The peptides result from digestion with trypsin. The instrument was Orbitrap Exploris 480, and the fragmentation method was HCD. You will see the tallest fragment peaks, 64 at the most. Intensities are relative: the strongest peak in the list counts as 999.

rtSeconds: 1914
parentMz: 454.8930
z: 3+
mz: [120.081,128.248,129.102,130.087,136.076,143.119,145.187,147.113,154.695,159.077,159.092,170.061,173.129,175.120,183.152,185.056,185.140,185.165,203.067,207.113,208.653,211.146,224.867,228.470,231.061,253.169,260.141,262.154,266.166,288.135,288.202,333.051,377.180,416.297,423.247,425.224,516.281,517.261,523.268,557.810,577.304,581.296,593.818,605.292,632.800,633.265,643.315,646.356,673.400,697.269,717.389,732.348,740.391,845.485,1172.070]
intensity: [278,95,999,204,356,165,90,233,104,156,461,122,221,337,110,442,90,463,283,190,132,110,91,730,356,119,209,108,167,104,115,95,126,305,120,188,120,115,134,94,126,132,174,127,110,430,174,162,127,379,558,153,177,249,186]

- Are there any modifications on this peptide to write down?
  No, none.

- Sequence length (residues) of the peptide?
  The peptide has 11 residues.

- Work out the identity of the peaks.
  y1 +K: 147.113
y3 +LR: 416.297
y3²⁺: 208.653
y4²⁺ +D: 266.166
y5 +D: 646.356
y6 +A: 717.389
y7 +K: 845.485
y7²⁺: 423.247
y8²⁺ +W: 516.281
b2 +DD: 231.061
y1-H2O: 129.102
y1-NH3: 130.087
y9-H2O²⁺: 557.810
a2: 203.067
immonium W: 159.092

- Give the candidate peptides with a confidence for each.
  DDTWKADDLRK - 0.99

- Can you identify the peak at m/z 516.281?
  m/z 516.281 is assigned as y8²⁺, that is, the last 8 residues (WKADDLRK), charge 2+.